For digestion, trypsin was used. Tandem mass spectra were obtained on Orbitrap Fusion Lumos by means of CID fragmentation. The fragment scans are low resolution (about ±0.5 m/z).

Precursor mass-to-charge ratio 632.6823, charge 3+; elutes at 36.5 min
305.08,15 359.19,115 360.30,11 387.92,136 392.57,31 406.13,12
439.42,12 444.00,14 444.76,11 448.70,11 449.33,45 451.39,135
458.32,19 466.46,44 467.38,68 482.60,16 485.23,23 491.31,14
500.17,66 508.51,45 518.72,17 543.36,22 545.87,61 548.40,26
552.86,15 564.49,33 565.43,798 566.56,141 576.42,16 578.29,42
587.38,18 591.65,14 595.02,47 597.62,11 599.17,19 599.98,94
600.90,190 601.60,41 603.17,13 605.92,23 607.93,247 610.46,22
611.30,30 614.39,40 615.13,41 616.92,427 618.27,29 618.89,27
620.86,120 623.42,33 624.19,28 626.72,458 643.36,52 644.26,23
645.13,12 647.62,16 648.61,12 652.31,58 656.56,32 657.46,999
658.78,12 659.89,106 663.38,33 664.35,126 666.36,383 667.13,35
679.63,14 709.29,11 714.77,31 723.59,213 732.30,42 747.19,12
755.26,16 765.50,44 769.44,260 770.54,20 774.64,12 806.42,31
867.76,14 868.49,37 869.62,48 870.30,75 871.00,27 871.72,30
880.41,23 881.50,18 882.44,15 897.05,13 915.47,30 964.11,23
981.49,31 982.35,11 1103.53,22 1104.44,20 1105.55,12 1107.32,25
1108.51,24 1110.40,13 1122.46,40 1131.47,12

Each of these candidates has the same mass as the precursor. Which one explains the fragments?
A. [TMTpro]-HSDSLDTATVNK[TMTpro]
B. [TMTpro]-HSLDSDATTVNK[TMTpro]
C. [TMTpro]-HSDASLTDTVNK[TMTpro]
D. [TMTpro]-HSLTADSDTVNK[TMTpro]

C = [TMTpro]-HSDASLTDTVNK[TMTpro]. Count of matched b and y ions: 11 for A, 9 for B, 17 for C and 11 for D.

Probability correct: 99%
Peaks accounted for:
- 657.46: b(10)-H2O++
- 565.43: y(2)
- 616.92: b(9)++
- 666.36: b(10)++
- 607.93: b(9)-H2O++
- 723.59: b(11)++
- 451.39: y(1)
- 664.35: y(3)
- 765.50: y(4)
- 981.49: y(6)
- 915.47: b(6)
- 880.41: y(5)
- 982.35: y(6) isotope